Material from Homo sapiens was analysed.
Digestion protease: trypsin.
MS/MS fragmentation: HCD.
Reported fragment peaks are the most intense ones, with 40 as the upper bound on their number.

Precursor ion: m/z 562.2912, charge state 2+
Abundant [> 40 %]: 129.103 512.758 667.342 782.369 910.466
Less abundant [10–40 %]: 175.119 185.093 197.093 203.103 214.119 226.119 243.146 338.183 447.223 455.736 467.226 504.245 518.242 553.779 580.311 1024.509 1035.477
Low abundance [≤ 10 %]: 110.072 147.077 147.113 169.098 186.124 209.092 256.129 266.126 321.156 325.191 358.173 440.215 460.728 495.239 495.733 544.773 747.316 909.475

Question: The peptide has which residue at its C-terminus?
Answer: Residue: arginine (R).

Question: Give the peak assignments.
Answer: 175.119 y(1) | 186.124 a(2) | 197.093 b(2)-NH3 | 214.119 b(2) | 243.146 internal-NK | 321.156 y(2)-NH3 | 325.191 b(3)-NH3 | 338.183 y(2) | 358.173 internal-NKD | 440.215 b(4)-NH3 | 447.223 y(7)-NH3++ | 455.736 y(7)++ | 467.226 y(3) | 504.245 y(8)-NH3++ | 512.758 y(8)++ | 553.779 prec-NH3++ | 580.311 y(4) | 667.342 y(5) | 782.369 y(6) | 910.466 y(7) | 1024.509 y(8)

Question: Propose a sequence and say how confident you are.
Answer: VNKDSLEYR, probability 0.99

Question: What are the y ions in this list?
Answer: y1, y2, y3, y4, y5, y6, y7 and y8.

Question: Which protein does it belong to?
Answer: CCAAT/enhancer-binding protein epsilon (CEBPE, Q15744), residues 200 to 208.